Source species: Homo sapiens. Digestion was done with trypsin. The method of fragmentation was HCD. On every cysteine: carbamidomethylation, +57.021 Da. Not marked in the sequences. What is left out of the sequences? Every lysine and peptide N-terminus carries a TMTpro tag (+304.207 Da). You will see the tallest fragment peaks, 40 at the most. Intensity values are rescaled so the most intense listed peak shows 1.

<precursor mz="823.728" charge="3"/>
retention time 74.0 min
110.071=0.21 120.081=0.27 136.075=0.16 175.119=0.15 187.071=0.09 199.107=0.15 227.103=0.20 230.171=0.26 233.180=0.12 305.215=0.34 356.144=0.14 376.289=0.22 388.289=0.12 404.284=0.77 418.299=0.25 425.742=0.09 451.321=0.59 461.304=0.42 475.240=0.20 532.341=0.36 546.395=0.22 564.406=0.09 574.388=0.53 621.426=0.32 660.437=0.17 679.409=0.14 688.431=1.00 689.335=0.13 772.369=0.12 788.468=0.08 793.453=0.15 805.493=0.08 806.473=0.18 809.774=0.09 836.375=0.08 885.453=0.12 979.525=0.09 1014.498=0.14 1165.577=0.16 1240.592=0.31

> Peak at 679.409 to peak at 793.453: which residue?
The difference is 114.044, which corresponds to asparagine (N), residue mass 114.043.

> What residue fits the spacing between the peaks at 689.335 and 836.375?
Gap 147.040: methionine (M) with oxidation, residue mass 147.035.

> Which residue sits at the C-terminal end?
Arginine (R).

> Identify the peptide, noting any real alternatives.
1. LNFNGEGEPEELM[Oxidation]VDNWR (confidence 99%)

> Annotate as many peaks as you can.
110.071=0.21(?) 120.081=0.27(imm F) 136.075=0.16(?) 175.119=0.15(y1+) 187.071=0.09(?) 199.107=0.15(?) 227.103=0.20(?) 230.171=0.26(?) 233.180=0.12(?) 305.215=0.34(intact tag) 356.144=0.14(internal EPE) 376.289=0.22(?) 388.289=0.12(?) 404.284=0.77(?) 418.299=0.25(b1+) 425.742=0.09(?) 451.321=0.59(?) 461.304=0.42(?) 475.240=0.20(y3+) 532.341=0.36(b2+) 546.395=0.22(?) 564.406=0.09(?) 574.388=0.53(?) 621.426=0.32(?) 660.437=0.17(?) 679.409=0.14(b3+) 688.431=1.00(?) 689.335=0.13(y5+) 772.369=0.12(y6-CH4SO+) 788.468=0.08(?) 793.453=0.15(b4+) 805.493=0.08(?) 806.473=0.18(?) 809.774=0.09(?) 836.375=0.08(y6+) 885.453=0.12(y7-CH4SO+) 979.525=0.09(b6+) 1014.498=0.14(y8-CH4SO+) 1165.577=0.16(b8+) 1240.592=0.31(y10-CH4SO+)

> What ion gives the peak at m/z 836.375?
The peak at m/z 836.375 comes from y6+, that is, the last 6 residues (MVDNWR), charge 1+.

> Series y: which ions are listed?
y1, y3, y5 and y6.

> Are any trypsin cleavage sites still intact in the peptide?
There are none.